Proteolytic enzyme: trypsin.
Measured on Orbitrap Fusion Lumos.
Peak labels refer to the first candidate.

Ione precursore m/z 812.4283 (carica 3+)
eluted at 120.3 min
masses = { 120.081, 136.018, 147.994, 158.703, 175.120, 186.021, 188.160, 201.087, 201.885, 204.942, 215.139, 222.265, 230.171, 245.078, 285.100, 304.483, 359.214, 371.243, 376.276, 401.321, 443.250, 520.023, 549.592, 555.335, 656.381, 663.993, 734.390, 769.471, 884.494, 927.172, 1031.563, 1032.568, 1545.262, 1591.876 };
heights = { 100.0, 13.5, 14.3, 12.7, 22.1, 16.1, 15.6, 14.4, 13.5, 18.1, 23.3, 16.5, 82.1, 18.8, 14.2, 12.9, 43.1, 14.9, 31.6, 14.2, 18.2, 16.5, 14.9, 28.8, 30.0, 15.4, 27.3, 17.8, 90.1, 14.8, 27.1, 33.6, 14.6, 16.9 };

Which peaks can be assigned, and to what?
120.08 -> imm F | 201.09 -> internal-AE | 215.14 -> internal-TL | 230.17 -> intact tag | 245.08 -> internal-ED | 359.21 -> b1 | 376.28 -> y1 | 555.34 -> b3 | 656.38 -> b4 | 734.39 -> y4 | 769.47 -> b5 | 884.49 -> b6 | 1031.56 -> b7 | 1032.57 -> b7 M+1

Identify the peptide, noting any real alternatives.
(tmt)-EPVTLDFLDAELEDENK(tmt)
Match probability: 99%

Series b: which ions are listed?
b1, b3, b4, b5, b6 and b7.